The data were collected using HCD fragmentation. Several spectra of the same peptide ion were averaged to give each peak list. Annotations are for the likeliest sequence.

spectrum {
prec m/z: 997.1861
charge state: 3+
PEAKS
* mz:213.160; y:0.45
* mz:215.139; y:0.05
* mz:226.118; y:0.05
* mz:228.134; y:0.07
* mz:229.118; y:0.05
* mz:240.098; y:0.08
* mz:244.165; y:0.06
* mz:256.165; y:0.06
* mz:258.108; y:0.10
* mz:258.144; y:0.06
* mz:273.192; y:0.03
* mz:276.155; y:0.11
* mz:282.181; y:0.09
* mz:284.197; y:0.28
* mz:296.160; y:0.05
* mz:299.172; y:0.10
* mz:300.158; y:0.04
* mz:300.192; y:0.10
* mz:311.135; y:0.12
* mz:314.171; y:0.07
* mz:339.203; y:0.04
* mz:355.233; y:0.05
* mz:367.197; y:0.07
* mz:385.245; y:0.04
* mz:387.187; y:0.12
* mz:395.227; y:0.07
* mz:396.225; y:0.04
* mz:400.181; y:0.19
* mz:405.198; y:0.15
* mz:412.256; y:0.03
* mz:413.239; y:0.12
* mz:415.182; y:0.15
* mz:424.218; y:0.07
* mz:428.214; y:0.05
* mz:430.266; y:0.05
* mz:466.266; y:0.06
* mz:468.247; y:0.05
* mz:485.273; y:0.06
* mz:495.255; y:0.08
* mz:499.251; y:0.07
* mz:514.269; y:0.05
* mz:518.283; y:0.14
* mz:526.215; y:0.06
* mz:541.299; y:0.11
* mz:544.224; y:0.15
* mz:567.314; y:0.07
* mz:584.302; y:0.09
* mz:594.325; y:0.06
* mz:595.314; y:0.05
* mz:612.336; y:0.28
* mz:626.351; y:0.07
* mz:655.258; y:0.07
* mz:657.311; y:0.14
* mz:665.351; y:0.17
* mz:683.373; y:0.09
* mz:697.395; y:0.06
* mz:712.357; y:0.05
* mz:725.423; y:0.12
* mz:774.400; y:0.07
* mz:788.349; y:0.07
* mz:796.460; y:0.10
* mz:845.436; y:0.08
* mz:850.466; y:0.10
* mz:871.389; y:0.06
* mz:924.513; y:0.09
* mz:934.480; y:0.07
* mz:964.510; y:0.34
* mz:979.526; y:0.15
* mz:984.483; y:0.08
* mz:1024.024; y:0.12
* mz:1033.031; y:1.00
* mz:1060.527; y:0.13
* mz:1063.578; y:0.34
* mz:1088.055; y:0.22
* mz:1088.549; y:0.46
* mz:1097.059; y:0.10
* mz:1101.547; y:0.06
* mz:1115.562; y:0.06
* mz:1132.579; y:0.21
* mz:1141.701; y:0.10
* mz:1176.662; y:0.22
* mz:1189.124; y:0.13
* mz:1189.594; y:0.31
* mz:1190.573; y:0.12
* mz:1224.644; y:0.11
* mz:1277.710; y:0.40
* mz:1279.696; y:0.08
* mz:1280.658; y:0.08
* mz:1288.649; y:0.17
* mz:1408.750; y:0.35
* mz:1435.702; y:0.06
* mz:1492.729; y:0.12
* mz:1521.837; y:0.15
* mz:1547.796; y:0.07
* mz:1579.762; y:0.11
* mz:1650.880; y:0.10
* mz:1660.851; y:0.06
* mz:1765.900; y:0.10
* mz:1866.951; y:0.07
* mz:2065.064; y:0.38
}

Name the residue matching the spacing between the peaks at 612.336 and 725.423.
Peak-to-peak difference 113.087; matches leucine or isoleucine (L/I), residue mass 113.084.

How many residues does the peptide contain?
A total of 26 residues.

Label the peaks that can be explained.
276.155: y2 +EK; 405.198: y3 +E; 518.283: y4 +I; 665.351: y5 +F; 934.480: y15(2+); 213.160: b2 +VL; 284.197: b3 +A; 413.239: b4 +E; 541.299: b5 +Q; 612.336: b6 +A; 725.423: b7 +L; 796.460: b8 +A; 924.513: b9 +Q; 258.144: y2-H2O; 387.187: y3-H2O; 1088.549: y18-H2O(2+); 1280.658: y22-NH3(2+); 395.227: b4-H2O; 594.325: b6-H2O; 595.314: b6-NH3; 385.245: a4; 256.165: int. ALA; 296.160: int. LAE-H2O; 300.158: int. PTT; 314.171: int. LAE; 400.181: int. AEQA; 415.182: int. PTTD; 428.214: int. QPTT; 544.224: int. PTTDE; 657.311: int. PTTDEL; 396.225: b4-H2O M+1

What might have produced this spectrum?
1) VLAEQALAQPTTDELMTLVNK(cm)FIEEK, probability 99%